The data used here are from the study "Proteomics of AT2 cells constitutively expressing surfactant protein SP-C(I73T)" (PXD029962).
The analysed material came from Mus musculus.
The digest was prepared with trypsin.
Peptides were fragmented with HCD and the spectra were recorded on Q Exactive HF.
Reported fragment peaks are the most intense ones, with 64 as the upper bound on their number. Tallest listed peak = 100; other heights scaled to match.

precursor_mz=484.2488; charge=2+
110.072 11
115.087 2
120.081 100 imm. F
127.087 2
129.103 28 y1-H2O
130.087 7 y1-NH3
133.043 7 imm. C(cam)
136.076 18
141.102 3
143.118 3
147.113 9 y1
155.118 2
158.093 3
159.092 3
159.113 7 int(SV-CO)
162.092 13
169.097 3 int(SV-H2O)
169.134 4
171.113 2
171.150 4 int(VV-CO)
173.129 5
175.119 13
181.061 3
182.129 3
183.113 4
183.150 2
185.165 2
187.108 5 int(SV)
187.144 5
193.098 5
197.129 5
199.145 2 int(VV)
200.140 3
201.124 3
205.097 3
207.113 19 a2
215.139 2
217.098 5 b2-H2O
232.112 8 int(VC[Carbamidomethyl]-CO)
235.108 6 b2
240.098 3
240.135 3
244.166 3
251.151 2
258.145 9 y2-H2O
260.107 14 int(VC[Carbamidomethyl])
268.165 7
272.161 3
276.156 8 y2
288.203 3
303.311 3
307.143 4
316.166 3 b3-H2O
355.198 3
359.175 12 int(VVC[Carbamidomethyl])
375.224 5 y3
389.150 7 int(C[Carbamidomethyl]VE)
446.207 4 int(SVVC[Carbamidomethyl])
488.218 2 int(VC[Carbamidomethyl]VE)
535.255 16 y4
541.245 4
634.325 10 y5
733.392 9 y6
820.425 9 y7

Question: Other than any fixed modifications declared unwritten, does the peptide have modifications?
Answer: Yes. Modification list: carbamidomethylation on C5.

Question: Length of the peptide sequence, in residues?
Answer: A total of 8 residues.

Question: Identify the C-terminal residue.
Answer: Lysine, K.

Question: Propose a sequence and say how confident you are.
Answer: FSVVC[Carbamidomethyl]VEK, probable

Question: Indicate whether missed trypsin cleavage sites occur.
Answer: Zero missed sites.